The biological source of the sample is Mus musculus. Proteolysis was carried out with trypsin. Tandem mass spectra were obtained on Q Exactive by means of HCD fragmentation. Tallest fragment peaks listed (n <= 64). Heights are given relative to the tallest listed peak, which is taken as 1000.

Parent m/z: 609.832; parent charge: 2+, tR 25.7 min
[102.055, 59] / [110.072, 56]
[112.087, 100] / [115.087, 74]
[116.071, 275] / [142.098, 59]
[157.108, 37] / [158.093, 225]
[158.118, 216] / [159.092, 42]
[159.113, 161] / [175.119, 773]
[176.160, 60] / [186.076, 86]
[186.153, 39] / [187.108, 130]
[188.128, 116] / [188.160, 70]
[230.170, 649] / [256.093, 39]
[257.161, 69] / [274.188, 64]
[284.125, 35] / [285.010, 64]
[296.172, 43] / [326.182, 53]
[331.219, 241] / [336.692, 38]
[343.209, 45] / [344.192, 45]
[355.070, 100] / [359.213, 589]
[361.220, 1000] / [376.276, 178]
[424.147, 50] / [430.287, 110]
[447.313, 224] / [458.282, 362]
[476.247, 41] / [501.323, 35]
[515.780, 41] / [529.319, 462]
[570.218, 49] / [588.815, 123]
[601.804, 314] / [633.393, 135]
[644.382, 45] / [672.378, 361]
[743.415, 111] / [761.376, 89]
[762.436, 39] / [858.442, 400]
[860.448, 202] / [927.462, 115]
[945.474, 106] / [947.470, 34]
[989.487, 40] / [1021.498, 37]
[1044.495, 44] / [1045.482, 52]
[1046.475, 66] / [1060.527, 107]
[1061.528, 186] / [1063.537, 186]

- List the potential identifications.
  1) (+229.16)-EVAE(+14.02)ADSVR, highly likely

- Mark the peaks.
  {"y1": 175.119, "y2": 274.188, "y3": 361.220, "y4": 476.247, "y7": 761.376, "y8": 860.448, "b1": 359.213, "b2": 458.282, "b3": 529.319, "b4": 672.378, "b5": 743.415, "b6": 858.442, "b7": 945.474, "y1-H2O": 157.108, "y1-NH3": 158.093, "y2-NH3": 257.161, "y3-H2O": 343.209, "y3-NH3": 344.192, "b7-H2O": 927.462, "a1": 331.219, "a2": 430.287, "a3": 501.323, "a4": 644.382, "int. SV-CO": 159.113, "int. SV": 187.108, "immonium E": 102.055, "immonium R-NH3": 112.087, "whole tag": 230.170}